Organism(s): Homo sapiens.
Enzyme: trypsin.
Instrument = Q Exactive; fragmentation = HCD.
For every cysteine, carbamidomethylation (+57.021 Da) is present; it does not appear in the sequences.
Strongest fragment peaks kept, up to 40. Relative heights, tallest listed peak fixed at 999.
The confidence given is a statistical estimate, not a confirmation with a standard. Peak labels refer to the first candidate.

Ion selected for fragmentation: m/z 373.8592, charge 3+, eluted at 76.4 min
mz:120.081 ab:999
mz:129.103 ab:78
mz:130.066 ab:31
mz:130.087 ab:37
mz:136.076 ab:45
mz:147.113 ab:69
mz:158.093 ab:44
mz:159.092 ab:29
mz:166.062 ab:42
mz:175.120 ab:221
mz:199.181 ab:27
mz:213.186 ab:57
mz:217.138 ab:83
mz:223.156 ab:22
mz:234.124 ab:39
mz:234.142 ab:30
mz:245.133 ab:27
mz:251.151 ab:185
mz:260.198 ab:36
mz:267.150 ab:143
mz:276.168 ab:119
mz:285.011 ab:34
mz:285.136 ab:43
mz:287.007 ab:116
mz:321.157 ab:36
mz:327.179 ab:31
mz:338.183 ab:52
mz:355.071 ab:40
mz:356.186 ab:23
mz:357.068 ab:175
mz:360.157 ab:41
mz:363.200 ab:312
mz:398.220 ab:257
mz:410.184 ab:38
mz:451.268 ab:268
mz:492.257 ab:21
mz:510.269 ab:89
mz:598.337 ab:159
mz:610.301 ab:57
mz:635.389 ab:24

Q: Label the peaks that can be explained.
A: 175.120 = y(1) +R, 276.168 = y(2) +T, 363.200 = y(3) +S, 510.269 = y(4) +F, 251.151 = b(2) +IH, 398.220 = b(3) +F, 610.301 = b(5) +PD, 158.093 = y(1)-17, 492.257 = y(4)-18, 223.156 = a(2), 285.136 = int. HF, 360.157 = int. FPD, 120.081 = immonium F

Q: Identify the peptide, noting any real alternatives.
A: IHFPDFSTR, 99%

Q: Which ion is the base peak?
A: The ion immonium F accounts for m/z 120.081: the immonium ion of phenylalanine.

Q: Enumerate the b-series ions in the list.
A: b2, b3 and b5.

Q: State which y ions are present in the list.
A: y1, y2, y3 and y4.

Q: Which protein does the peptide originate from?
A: Polycomb protein EED (EED, O75530), residues 294 to 302.